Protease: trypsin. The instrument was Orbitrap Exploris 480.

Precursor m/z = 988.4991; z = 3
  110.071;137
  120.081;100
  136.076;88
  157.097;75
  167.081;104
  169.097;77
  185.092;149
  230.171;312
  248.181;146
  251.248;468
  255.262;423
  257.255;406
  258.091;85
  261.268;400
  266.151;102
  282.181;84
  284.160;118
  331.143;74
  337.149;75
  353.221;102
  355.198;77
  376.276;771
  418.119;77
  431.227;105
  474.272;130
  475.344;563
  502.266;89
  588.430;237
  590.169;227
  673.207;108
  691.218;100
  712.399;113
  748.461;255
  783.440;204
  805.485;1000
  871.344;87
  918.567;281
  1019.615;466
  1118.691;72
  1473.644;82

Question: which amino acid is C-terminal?
That is lysine (K).

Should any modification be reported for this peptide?
Yes. To report: carbamidomethylation on C10, carbamidomethylation on C11, carbamidomethylation on C23 and a TMT 6/10/11-plex tag on K26.

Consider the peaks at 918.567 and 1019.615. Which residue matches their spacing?
Subtraction gives 101.048, which matches the residue mass of threonine (T) (101.048).

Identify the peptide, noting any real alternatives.
APSVFPLAPC[Carbamidomethyl]C[Carbamidomethyl]GDTPSSTVTLGC[Carbamidomethyl]LVK[TMT6plex]
How sure: confident
Lower-ranked matches: nothing close

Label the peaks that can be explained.
- 120.081: imm(F)
- 157.097: int(PS-CO)
- 167.081: int(PS-H2O)
- 169.097: b2+
- 185.092: int(PS)
- 230.171: intact tag
- 258.091: int(PC[Carbamidomethyl])
- 266.151: int(PSV-H2O)
- 282.181: int(PLA)
- 284.160: int(PSV)
- 331.143: int(LGC[Carbamidomethyl])
- 355.198: b4+
- 376.276: y1+
- 418.119: int(PC[Carbamidomethyl]C[Carbamidomethyl])
- 431.227: int(PSVF)
- 474.272: a5+
- 475.344: y2+
- 502.266: b5+
- 588.430: y3+
- 590.169: int(PC[Carbamidomethyl]C[Carbamidomethyl]GD)
- 691.218: int(PC[Carbamidomethyl]C[Carbamidomethyl]GDT)
- 712.399: b7+
- 748.461: y4+
- 783.440: b8+
- 805.485: y5+
- 918.567: y6+
- 1019.615: y7+
- 1118.691: y8+
- 1473.644: b14+

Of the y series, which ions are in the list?
y1, y2, y3, y4, y5, y6, y7 and y8.

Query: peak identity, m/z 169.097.
That's b2+ at m/z 169.097, in other words the first 2 residues (AP), charge 1+.